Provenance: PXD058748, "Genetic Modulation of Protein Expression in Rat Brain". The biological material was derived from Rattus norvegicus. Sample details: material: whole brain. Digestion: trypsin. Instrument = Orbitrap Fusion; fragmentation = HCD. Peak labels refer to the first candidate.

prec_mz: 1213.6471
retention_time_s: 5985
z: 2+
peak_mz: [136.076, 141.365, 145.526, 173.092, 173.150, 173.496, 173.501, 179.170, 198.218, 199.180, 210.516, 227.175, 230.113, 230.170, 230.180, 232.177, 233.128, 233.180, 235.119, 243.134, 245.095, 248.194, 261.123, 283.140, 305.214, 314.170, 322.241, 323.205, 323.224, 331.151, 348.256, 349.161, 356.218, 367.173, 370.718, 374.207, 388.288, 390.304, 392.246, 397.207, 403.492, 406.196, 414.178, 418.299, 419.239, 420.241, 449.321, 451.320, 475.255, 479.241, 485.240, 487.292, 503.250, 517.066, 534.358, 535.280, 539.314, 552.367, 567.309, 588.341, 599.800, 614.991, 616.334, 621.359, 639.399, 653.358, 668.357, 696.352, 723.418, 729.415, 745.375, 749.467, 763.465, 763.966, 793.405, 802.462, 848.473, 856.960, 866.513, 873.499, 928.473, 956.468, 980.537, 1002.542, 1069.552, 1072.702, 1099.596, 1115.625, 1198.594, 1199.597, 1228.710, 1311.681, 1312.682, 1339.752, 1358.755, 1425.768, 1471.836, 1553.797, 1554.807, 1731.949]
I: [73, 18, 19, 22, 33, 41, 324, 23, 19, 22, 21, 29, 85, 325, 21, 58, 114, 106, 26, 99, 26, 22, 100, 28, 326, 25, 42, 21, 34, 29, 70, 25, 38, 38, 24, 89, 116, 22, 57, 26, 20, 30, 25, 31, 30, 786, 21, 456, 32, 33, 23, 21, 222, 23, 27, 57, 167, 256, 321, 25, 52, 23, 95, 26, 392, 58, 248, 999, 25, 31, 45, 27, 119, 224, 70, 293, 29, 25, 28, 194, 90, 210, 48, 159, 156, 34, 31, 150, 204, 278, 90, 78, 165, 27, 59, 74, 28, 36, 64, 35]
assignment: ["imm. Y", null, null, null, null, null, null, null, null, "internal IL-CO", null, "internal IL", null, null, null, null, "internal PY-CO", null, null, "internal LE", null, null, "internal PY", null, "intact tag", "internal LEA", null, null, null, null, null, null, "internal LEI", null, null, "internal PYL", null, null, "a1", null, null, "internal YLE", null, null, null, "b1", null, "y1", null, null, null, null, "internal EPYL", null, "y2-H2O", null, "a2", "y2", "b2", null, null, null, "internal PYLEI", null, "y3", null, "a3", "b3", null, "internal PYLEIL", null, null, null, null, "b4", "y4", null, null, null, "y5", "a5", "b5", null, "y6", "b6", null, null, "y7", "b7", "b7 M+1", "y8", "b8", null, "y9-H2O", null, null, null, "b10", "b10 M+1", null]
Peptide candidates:
* [TMTpro]-DFEPYLEILEAYSTK[TMTpro] (99%)
Mods: a TMTpro tag on the N-terminus and a TMTpro tag on K15
Chemical formula: C101[13C]14H174N18[15N]4O34
Precursor error: -4.8 ppm
Matched intensity: 69%
Bond coverage: 14 of 14
Source protein: Sphingosine-1-phosphate lyase 1 (Sgpl1, Q8CHN6)
Location: 11-25
Protein's organism: Rattus norvegicus
Order not shown by the fragments: none